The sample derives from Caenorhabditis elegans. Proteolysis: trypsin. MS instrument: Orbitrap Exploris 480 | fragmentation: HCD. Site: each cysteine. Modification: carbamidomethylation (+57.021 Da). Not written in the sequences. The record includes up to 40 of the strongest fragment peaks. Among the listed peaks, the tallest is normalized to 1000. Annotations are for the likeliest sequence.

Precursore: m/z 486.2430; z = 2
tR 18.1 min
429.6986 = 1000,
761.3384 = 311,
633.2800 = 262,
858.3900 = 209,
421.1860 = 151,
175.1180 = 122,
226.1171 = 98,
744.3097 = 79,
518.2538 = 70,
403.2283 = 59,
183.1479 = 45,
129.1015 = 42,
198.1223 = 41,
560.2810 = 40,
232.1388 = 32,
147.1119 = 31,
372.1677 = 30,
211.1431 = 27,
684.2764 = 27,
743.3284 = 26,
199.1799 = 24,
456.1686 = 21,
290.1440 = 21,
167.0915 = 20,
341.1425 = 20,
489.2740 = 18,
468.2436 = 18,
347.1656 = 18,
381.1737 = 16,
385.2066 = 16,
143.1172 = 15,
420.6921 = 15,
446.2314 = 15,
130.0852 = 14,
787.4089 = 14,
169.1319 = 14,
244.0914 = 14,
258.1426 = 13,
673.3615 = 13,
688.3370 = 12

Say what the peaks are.
y1 +R (175.1180), y2 +D (290.1440), y3 +L (403.2283), y4 +D (518.2538), y5 +D (633.2800), y6 +Q (761.3384), y6++ (381.1737), y7 +P (858.3900), y7++ (429.6986), b2 +IP (211.1431), y6-H2O (743.3284), y6-NH3 (744.3097), y6-H2O++ (372.1677), y7-H2O++ (420.6921), y7-NH3++ (421.1860), a2 (183.1479), internal-PQ-CO (198.1223), internal-PQ (226.1171), internal-QD (244.0914), internal-PQD (341.1425), internal-PQDD (456.1686), internal-PQDDLD (684.2764)

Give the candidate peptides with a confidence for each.
IPQDDLDR
Assignment confidence: 99%

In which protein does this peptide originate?
T-complex protein 1 subunit eta (cct-7, Q9TZS5), residues 312 to 319.

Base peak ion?
m/z: 429.6986 | Ion: y7++ | Description: the last 7 residues (PQDDLDR), charge 2+